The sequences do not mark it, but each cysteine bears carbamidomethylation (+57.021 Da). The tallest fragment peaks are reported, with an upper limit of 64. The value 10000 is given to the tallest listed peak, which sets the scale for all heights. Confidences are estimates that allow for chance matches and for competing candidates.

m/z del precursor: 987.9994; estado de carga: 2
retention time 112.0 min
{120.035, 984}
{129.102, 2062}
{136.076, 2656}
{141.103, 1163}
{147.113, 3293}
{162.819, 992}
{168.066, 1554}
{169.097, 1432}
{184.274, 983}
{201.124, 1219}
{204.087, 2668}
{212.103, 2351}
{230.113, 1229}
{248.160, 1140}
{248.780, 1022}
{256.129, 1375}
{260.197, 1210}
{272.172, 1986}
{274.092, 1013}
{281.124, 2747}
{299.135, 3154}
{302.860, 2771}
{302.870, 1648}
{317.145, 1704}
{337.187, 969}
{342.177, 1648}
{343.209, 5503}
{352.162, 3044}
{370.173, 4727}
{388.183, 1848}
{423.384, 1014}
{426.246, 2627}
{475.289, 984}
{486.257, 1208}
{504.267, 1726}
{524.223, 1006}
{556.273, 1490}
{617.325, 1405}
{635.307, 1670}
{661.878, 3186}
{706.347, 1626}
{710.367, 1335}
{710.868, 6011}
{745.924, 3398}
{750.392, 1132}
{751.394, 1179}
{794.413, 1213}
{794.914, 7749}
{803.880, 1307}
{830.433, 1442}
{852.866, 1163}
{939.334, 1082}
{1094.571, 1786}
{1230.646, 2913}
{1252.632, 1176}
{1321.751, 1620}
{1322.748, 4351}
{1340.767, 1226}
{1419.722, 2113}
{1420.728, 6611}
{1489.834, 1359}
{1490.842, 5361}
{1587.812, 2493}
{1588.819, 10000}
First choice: ASASAPAPASATEILLT[Phospho]PAR
Conf.: high
Modified residues: phosphorylation on T17 | Monoisotopic mass: 1973.9823 Da | Bond coverage: 7 of 19 | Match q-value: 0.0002 | From protein: Integral membrane protein 2C (ITM2C, Q9NQX7) | Taxon: Homo sapiens | Neutral mass: 1973.984 Da | Order not shown by the fragments: A1-A3, P6-A7, P8-I14, P18-R20
Fragment assignments: {"y3": 343.209, "y4": 524.223, "y6": 750.392, "y13": 1419.722, "y13 2+": 710.367, "y15": 1587.812, "y15 2+": 794.413, "b3": 230.113, "b4": 317.145, "b5": 388.183, "b7": 556.273, "y4-H3PO4": 426.246, "y13-H3PO4": 1321.751, "y15-H3PO4": 1489.834, "b3-H2O": 212.103, "b4-H2O": 299.135, "b5-H2O": 370.173, "b9-H2O": 706.347, "int. SAP": 256.129, "int. APAP": 337.187}

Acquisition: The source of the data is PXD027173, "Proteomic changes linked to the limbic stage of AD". The origin of the sample is Homo sapiens. Sample conditions: material: brain tissue, entorhinal cortex; clinical group: Alzheimer's disease (Braak stage III-IV); extract: Fe(III)-IMAC phosphopeptide enrichment. Proteins were digested with trypsin. Fragment spectra were generated by HCD and measured on Q Exactive HF.